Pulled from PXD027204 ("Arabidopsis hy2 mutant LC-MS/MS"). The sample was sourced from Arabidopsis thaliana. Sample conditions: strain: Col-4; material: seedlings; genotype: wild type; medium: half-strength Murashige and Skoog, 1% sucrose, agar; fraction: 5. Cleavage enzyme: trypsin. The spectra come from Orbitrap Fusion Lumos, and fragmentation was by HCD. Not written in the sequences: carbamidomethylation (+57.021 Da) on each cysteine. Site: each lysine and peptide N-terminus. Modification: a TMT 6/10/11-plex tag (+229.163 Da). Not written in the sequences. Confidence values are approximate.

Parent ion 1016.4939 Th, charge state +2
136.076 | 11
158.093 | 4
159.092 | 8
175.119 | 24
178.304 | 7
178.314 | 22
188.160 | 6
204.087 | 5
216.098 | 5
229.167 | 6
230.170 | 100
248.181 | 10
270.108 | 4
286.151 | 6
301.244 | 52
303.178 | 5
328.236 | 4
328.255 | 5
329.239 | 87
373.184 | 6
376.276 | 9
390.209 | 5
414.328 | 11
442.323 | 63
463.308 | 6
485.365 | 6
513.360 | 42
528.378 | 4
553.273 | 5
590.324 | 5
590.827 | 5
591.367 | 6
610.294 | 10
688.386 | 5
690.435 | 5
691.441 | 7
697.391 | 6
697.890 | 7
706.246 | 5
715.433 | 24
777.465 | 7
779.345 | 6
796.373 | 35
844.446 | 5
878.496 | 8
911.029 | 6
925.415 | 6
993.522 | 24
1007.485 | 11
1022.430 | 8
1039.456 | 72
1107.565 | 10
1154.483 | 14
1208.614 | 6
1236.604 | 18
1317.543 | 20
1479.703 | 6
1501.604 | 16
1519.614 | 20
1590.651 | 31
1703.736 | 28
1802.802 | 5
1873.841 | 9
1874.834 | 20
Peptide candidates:
1. VIAW[+15.9949]YDNEWGYSQR [probable]
Modified residues: oxidation on W4; Chemical formula: C91[13C]4H131N22[15N]O27; Theoretical neutral mass: 2030.9689 Da; Bond coverage: 13 of 13; Measured neutral mass: 2030.973 Da; Order not fixed by the main ion series: none
Ions assigned: y1 175.12, y2 303.18, y3 390.21, y4 553.27, y5 610.29, y6 796.37, y7 925.42, y8 1039.46, y9 1154.48, y10 1317.54, y11 1519.61, y12 1590.65, y13 1703.74, b1 329.24, b2 442.32, b3 513.36, b4 715.43, b5 878.50, b6 993.52, b7 1107.57, b8 1236.60, b10 1479.70, y1-NH3 158.09, y2-NH3 286.15, y3-NH3 373.18, y6-NH3 779.35, y8-NH3 1022.43, y11-H2O 1501.60, a1 301.24, a2 414.33, a3 485.37, a8 1208.61, p-H2O(2+) 1007.49, int. SQ 216.10, Imm-Y 136.08, Imm-W 159.09, intact tag 230.17